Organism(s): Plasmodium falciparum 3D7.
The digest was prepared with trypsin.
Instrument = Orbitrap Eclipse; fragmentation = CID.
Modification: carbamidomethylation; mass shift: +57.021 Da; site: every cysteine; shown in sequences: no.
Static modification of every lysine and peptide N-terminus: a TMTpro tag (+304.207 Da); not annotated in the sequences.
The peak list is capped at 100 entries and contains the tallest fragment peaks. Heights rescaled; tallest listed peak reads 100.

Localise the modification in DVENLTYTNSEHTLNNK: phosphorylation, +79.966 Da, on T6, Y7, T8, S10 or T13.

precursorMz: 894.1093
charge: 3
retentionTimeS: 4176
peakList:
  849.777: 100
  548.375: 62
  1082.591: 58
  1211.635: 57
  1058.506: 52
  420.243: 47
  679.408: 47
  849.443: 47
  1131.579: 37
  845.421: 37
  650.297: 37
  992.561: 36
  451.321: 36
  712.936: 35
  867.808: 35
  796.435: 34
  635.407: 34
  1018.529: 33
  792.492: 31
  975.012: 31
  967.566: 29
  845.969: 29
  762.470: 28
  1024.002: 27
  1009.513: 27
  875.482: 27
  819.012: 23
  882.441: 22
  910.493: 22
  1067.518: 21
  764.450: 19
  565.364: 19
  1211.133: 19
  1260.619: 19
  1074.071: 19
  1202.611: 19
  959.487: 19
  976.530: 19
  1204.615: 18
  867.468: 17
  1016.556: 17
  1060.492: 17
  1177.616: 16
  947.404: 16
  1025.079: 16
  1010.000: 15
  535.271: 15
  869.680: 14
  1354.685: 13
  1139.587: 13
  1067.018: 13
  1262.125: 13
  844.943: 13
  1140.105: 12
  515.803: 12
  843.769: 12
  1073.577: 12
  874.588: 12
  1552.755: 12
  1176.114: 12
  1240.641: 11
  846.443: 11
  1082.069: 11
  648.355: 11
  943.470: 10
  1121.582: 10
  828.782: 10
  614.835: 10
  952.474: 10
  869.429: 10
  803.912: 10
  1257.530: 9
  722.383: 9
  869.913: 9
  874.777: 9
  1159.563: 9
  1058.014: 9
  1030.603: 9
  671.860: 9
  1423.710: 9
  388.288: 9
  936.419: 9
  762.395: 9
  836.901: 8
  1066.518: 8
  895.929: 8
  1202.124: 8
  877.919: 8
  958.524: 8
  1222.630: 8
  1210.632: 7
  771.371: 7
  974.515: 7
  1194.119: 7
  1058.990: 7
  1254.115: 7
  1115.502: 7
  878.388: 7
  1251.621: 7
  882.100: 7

For b8 at 1240.641 and b9 at 1354.685, S10 gives a match and placement on T8 gives none. On the basis of b7 at 1139.587, b8 at 1240.641 and b9 at 1354.685, the site that fits is S10, not Y7. Placement on S10 fits y6^2 at 515.803 and y6 at 1030.603; placement on T13 does not. The site is S10, and the peptide is written DVENLTYTNS[+79.9663]EHTLNNK.

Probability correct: 98%
Peaks accounted for: 420.243 [b1] | 451.321 [y1] | 515.803 [y6^2] | 565.364 [y2] | 614.835 [y8-H3PO4^2] | 648.355 [b3] | 671.860 [y9-H3PO4^2] | 679.408 [y3] | 722.383 [y10-H3PO4^2] | 762.395 [b4] | 771.371 [y10^2] | 792.492 [y4] | 803.912 [y11-H3PO4^2] | 875.482 [b5] | 895.929 [b13-H3PO4^2] | 952.474 [b14-H3PO4^2] | 958.524 [b6-H2O] | 976.530 [b6] | 1030.603 [y6] | 1066.518 [b16-H3PO4^2] | 1067.018 [b16-H3PO4^2 13C] | 1067.518 [b16-H3PO4^2 13C2] | 1115.502 [b16^2] | 1121.582 [b7-H2O] | 1139.587 [b7] | 1222.630 [b8-H2O] | 1240.641 [b8] | 1354.685 [b9] | 1423.710 [b10-H3PO4] | 1552.755 [b11-H3PO4]